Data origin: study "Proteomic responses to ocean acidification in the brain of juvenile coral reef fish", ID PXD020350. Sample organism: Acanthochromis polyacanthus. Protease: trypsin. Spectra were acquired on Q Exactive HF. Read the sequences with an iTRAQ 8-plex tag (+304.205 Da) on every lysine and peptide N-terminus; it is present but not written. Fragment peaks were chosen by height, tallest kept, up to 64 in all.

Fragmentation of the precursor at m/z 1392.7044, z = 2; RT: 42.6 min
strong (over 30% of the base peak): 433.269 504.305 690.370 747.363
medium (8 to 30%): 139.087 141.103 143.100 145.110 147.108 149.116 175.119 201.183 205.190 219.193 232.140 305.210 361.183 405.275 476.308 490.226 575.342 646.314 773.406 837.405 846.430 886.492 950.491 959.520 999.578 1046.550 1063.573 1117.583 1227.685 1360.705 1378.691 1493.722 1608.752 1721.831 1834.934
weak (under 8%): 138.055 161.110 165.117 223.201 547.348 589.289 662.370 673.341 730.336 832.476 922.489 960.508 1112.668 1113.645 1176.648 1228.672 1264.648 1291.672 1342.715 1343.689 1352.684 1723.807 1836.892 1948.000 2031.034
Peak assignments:
175.119 → y1+ +R
232.140 → y2+ +G
361.183 → y3+ +E
490.226 → y4+ +E
589.289 → y5+ +V
646.314 → y6+ +G
747.363 → y7+ +T
846.430 → y8+ +V
959.520 → y9+ +I
1046.550 → y10+ +S
1117.583 → y11+ +A
1264.648 → y12+ +F
1378.691 → y13+ +N
1493.722 → y14+ +D
1608.752 → y15+ +D
1721.831 → y16+ +L
1834.934 → y17+ +L
1948.000 → y18+ +I
433.269 → b1+ +Q
504.305 → b2+ +A
575.342 → b3+ +A
690.370 → b4+ +D
837.405 → b5+ +M[+15.9949]
950.491 → b6+ +I
1063.573 → b7+ +L
1176.648 → b8+ +L
1291.672 → b9+ +D
730.336 → y7-NH3+
2031.034 → y19-CH4SO+
673.341 → b4-NH3+
773.406 → b5-CH4SO+
886.492 → b6-CH4SO+
999.578 → b7-CH4SO+
1112.668 → b8-CH4SO+
1227.685 → b9-CH4SO+
1342.715 → b10-CH4SO+
405.275 → a1+
476.308 → a2+
547.348 → a3+
1360.705 → precursor-CH4SO++
305.210 → tag ion
Peptide candidates:
1. QAADM[+15.9949]ILLDDNFASIVTGVEEGR, probability 99%
Modified residues: oxidation on M5 | Molecular formula: C112[13C]7H194N31[15N]O42S | Share of listed intensity explained: 80% | Backbone bonds with an ion: 22 of 22 | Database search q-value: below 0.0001 | Residues whose order the peaks leave open: none